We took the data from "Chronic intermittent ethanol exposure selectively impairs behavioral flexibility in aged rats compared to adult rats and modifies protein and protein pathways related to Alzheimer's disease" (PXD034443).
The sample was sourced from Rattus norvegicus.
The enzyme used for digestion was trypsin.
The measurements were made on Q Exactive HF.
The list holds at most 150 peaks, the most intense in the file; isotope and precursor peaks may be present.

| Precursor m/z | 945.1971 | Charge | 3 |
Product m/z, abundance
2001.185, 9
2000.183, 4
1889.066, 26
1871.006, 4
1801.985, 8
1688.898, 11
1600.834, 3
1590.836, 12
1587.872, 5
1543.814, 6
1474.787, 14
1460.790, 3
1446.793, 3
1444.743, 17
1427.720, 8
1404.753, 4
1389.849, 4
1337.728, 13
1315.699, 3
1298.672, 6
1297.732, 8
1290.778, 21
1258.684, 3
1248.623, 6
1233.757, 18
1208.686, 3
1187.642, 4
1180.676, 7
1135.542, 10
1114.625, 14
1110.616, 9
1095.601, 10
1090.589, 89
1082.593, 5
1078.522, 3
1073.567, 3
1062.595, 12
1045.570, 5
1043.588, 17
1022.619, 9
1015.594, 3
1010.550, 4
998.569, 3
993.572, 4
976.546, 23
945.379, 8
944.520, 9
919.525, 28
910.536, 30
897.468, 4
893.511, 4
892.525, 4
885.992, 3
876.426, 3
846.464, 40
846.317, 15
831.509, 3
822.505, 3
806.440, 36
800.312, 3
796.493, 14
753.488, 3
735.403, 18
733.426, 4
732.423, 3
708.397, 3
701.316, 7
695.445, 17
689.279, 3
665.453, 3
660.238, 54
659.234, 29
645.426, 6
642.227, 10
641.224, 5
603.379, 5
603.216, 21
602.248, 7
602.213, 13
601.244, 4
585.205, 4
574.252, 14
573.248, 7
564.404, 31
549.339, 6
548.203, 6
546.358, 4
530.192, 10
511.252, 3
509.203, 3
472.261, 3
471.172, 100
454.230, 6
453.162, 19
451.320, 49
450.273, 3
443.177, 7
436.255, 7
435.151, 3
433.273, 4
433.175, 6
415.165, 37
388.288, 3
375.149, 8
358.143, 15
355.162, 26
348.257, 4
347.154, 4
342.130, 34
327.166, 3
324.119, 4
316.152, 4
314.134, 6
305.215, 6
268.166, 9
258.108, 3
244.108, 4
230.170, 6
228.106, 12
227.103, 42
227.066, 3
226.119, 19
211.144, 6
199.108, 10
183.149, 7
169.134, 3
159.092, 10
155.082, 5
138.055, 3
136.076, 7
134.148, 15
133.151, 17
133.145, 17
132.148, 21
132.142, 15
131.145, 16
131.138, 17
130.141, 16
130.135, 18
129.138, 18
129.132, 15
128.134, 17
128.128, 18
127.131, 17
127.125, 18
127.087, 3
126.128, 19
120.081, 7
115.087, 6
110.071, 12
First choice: [TMTpro]-MLGEALGNPQEVGPLLNTMIK[TMTpro]
Certainty: almost certain, 99%
Other candidates: none close
Chemical formula: C113[13C]14H215N27[15N]4O36S2
Monoisotopic mass: 2832.5739 Da
Backbone bonds with an ion: 18 of 20
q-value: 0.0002
From protein: Hypoxia inducible factor 1 subunit alpha inhibitor (Hif1an, B0BNG5)
Measured neutral mass: 2832.569 Da
Residues the ladder does not order: P14-L16
Identified fragments: 451.320 y1, 564.404 y2, 695.445 y3, 796.493 y4, 910.536 y5, 1233.757 y8, 1290.778 y9, 1389.849 y10, 1114.625 y18(2+), 436.255 b1, 549.339 b2, 735.403 b4, 806.440 b5, 919.525 b6, 976.546 b7, 1090.589 b8, 1187.642 b9, 1315.699 b10, 1444.743 b11, 1543.814 b12, 1600.834 b13, 892.525 y5-H2O, 893.511 y5-NH3, 1073.567 b8-NH3, 1298.672 b10-NH3, 1427.720 b11-NH3, 1062.595 a8, 258.108 internal GEA, 268.166 internal GPL, 355.162 internal PQE, 454.230 internal PQEV, 511.252 internal PQEVG, 305.215 tag ion, 126.128 reporter ion, 127.125 reporter ion, 127.131 reporter ion, 128.128 reporter ion, 128.134 reporter ion, 129.132 reporter ion, 129.138 reporter ion, 130.135 reporter ion, 130.141 reporter ion, 131.138 reporter ion, 131.145 reporter ion, 132.142 reporter ion, 132.148 reporter ion, 133.145 reporter ion, 133.151 reporter ion, 134.148 reporter ion
Another precursor seems to contribute: [TMTpro]-GAGLENPVAVTIFFGANDSTLK[TMTpro] (3+), giving 433.273 b2, 603.379 b4, 665.453 y3, 732.423 b5, 846.464 b6